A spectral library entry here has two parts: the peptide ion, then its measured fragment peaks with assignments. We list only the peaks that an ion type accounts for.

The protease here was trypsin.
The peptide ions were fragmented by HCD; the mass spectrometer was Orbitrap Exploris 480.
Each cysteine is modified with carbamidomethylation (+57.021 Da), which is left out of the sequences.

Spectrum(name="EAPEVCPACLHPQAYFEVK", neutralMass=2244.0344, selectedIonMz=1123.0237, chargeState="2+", peak_mz=np.array([129.10,130.09,147.11,199.11,201.09,227.10,246.18,280.13,326.17,329.13,357.21,375.22,409.17,427.18,486.20,498.25,508.24,522.29,526.25,579.27,668.27,685.36,756.39,780.39,851.89,860.40,909.94,981.50,1014.46,1022.99,1118.56,1127.48,1231.65,1246.54,1264.54,1391.68,1462.71,1559.77,1719.81]), relInt=np.array([0.10,0.06,0.15,0.08,0.06,0.47,0.24,0.09,0.44,0.06,0.06,0.09,0.19,0.19,0.27,0.08,0.15,0.13,0.24,0.07,0.06,0.11,0.09,0.20,0.07,0.28,0.15,0.92,0.07,1.00,0.27,0.06,0.10,0.08,0.22,0.11,0.07,0.82,0.38]), ann=["y_1-H2O","y_1-NH3","y_1","int(PE-CO)","b_2","int(PE)","y_2","b_3-H2O","int(PEV)","int(CPA)","y_3-H2O","y_3","b_4-H2O","b_4","int(PEVC)","a_5","b_5-H2O","y_4","b_5","int(PACLH)","b_6-H2O","y_5","y_6","y_13^2","y_14-NH3^2","y_14^2","y_15^2","y_8","y_17-NH3^2","y_17^2","y_9","b_10","y_10","b_11-H2O","b_11","y_11","y_12","y_13","y_14"])
ID confidence: almost certain

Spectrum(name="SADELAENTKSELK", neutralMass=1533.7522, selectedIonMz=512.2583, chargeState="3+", peak_mz=np.array([129.10,130.09,131.08,147.11,159.08,260.20,274.10,358.16,474.75,476.27,510.27,566.81,573.78,622.33,631.34,688.85,705.42,724.37,819.45,948.50,1019.54,1132.63]), relInt=np.array([0.10,0.05,1.00,0.15,0.47,0.17,0.13,0.11,0.06,0.08,0.26,0.25,0.05,0.08,0.10,0.32,0.05,0.06,0.11,0.16,0.22,0.05]), ann=["y_1-H2O","y_1-NH3","a_2","y_1","b_2","y_2","b_3","int(DEL)","y_8^2","y_4","y_9^2","y_10^2","b_11^2","y_11-H2O^2","y_11^2","y_12^2","y_6","y_13^2","y_7","y_8","y_9","y_10"])
ID confidence: almost certain

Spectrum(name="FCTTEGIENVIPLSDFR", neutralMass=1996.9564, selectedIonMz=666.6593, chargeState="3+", peak_mz=np.array([102.05,120.08,133.04,175.12,219.11,280.11,308.11,322.19,367.69,424.23,734.38,829.45,845.93,847.46]), relInt=np.array([0.17,0.52,0.10,0.14,0.14,0.48,0.21,0.22,0.15,0.09,1.00,0.13,0.30,0.24]), ann=["imm. E","imm. F","imm. C(cam)","y_1","y_3^2","a_2","b_2","y_2","y_6^2","y_7^2","y_6","y_7-H2O","y_15^2","y_7"])
ID confidence: almost certain